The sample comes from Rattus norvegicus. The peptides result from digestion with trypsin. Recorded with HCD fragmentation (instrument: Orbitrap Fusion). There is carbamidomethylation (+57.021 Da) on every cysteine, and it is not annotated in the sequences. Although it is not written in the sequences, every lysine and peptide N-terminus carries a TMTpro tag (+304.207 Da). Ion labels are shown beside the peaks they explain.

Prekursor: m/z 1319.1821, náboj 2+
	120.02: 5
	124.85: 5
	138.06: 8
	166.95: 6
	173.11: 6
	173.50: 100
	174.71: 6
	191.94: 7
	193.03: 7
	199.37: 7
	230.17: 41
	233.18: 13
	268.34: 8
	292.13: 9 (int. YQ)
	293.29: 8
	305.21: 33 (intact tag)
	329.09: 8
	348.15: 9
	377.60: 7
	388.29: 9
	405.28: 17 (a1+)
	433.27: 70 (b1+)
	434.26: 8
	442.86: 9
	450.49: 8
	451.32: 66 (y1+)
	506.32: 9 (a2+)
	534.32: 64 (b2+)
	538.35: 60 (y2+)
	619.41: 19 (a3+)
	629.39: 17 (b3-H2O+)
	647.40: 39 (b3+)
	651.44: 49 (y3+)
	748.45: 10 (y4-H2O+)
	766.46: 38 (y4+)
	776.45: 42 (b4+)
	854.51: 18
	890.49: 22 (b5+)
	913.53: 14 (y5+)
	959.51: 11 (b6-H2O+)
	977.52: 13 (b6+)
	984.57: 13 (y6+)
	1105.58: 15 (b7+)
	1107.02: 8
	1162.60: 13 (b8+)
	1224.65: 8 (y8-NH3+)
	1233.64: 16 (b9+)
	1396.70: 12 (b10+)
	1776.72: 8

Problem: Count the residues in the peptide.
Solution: 18 residues.

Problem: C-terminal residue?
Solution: That is lysine (K).

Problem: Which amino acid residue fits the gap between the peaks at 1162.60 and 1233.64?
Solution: Subtraction gives 71.04, which matches the residue mass of alanine (A) (71.04).

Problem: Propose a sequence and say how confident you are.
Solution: QTIENSQGAYQEAFDISK, probability 0.99

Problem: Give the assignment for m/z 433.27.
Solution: At m/z 433.27: b1+, corresponding to the first residue (Q), charge 1+.

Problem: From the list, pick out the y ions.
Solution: y1, y2, y3, y4, y5 and y6.

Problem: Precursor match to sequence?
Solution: Referenced to the computed m/z of 1319.1862, the error is -3.1 ppm.